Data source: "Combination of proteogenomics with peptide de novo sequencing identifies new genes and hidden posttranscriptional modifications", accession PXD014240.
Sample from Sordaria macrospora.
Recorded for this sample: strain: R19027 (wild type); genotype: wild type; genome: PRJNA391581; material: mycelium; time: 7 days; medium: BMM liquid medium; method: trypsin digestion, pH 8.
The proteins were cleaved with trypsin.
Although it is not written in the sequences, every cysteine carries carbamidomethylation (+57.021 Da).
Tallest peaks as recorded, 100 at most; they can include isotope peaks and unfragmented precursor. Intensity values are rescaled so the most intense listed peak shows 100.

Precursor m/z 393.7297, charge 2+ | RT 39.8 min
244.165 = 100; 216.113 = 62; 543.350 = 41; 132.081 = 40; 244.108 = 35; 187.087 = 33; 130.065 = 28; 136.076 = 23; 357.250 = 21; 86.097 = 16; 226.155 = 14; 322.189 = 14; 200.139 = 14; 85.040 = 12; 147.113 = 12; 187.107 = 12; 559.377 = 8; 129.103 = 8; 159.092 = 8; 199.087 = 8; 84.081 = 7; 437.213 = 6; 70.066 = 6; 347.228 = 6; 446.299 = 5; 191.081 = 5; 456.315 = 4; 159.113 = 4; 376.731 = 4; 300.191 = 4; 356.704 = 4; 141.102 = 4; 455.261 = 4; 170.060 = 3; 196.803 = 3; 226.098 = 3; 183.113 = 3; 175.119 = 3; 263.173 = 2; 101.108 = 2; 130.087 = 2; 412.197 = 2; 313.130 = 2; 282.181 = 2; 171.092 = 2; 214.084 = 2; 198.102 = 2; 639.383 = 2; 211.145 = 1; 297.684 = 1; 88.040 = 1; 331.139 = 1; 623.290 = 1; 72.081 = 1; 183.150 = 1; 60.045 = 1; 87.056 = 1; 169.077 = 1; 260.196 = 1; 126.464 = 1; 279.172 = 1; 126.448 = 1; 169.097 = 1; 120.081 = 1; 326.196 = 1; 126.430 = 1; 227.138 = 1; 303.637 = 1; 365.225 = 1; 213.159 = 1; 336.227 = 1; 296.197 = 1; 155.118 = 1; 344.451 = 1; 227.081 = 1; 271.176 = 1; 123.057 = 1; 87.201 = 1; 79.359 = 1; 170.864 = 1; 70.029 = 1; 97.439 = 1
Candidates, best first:
* GWSVLPK - firm, 99%
PTMs: none | Formula: C38H59N9O9 | Monoisotopic mass: 785.4436 Da | Mass error: +1.6 ppm | Bonds covered: 5 of 6 | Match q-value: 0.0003 | Taxon: Sordaria macrospora | Residues the ladder does not order: G1-W2
Fragment ions: 60.045 (imm S), 70.066 (imm P), 72.081 (imm V), 84.081 (imm K-NH3), 86.097 (imm L/I), 101.108 (imm K), 129.103 (y1-H2O), 130.087 (y1-NH3), 147.113 (y1), 159.092 (imm W), 159.113 (SV-CO internal), 169.097 (SV-H2O internal), 183.150 (LP-CO internal), 187.107 (SV internal), 211.145 (LP internal), 213.159 (VL internal), 216.113 (a2), 226.098 (b2-H2O), 226.155 (y2-H2O), 227.138 (y2-NH3), 244.108 (b2), 244.165 (y2), 263.173 (y5-H2O^2+), 282.181 (SVL-H2O internal), 300.191 (SVL internal), 313.130 (b3-H2O), 331.139 (b3), 356.704 (y6-NH3^2+), 357.250 (y3), 412.197 (b4-H2O), 456.315 (y4), 543.350 (y5)